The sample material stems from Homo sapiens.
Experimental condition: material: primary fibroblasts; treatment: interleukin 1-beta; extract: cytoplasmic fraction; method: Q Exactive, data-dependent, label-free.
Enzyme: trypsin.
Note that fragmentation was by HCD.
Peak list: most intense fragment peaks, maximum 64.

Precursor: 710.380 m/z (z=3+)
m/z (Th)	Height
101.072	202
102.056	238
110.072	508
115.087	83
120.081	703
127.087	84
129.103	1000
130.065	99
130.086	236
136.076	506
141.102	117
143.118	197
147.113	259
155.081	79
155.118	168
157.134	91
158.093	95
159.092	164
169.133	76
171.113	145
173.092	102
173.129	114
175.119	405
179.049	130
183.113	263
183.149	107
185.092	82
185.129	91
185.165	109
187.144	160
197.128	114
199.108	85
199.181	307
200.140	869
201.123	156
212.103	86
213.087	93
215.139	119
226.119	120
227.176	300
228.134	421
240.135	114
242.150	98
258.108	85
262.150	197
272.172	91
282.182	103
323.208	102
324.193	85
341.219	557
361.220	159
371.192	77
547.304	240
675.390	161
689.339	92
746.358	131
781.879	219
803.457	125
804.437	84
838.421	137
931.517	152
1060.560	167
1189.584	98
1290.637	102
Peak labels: 175.119 = y1 +R, 262.150 = y2 +S, 361.220 = y3 +V, 547.304 = y4 +W, 675.390 = y5 +K, 803.457 = y6 +Q, 931.517 = y7 +Q, 1060.560 = y8 +E, 1189.584 = y9 +E, 1290.637 = y10 +T, 689.339 = y11²⁺ +S, 746.358 = y12²⁺ +N, 781.879 = y13²⁺ +A, 838.421 = y14²⁺ +L, 228.134 = b2 +NL, 341.219 = b3 +L, 158.093 = y1-NH3, 323.208 = b3-H2O, 324.193 = b3-NH3, 200.140 = a2, 101.072 = immonium Q, 102.056 = immonium E, 159.092 = immonium W
Best hit: NLLLLANSTEEQQKWVSR
Probability: 0.90
Alternative assignments: none
Mods: none
Elemental formula: C93H153N27O30
Calculated mass: 2128.1277 Da
Backbone bonds with an ion: 16 of 17
Order not shown by the fragments: N1-L2